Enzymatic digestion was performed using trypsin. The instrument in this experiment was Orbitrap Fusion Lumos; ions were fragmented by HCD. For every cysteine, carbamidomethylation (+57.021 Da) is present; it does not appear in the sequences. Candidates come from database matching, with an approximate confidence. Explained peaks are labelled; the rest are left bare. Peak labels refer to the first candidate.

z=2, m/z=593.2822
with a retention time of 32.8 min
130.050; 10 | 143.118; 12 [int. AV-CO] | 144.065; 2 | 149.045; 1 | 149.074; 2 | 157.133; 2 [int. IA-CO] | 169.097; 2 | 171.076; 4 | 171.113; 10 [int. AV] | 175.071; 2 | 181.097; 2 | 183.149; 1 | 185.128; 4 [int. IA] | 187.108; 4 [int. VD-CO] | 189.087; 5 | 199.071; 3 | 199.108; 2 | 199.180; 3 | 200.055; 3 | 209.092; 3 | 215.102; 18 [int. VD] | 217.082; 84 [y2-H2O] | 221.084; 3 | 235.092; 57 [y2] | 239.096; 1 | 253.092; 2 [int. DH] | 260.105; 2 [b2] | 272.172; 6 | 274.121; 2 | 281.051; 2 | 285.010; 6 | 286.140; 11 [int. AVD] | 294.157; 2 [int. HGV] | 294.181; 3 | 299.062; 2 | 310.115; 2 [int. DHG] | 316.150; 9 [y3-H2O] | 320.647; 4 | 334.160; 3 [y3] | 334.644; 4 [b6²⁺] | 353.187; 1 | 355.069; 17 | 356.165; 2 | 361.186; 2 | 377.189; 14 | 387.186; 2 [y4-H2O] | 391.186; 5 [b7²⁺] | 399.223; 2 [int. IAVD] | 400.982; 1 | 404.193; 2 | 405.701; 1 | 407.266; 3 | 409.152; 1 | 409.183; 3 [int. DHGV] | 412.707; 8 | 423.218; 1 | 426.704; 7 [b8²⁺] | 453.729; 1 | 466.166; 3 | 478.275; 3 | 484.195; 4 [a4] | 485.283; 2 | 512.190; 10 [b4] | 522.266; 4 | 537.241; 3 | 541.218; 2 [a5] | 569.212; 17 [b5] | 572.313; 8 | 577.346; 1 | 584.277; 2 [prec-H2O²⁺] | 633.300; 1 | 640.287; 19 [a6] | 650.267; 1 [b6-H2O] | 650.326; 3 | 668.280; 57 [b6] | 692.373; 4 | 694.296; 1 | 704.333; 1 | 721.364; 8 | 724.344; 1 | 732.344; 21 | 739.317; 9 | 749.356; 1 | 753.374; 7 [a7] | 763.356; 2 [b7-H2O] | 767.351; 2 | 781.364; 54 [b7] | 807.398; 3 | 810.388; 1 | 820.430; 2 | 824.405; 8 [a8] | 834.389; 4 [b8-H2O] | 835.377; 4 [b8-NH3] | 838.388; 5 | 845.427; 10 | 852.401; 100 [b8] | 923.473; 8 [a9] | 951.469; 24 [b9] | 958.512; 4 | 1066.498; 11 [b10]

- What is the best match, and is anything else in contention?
  MQDHGVIAVDT
Conf.: high

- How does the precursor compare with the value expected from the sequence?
  The m/z calculates to 593.2821, so the error is +0.2 ppm.

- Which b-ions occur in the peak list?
  b2, b4, b5, b6, b7, b8, b9 and b10.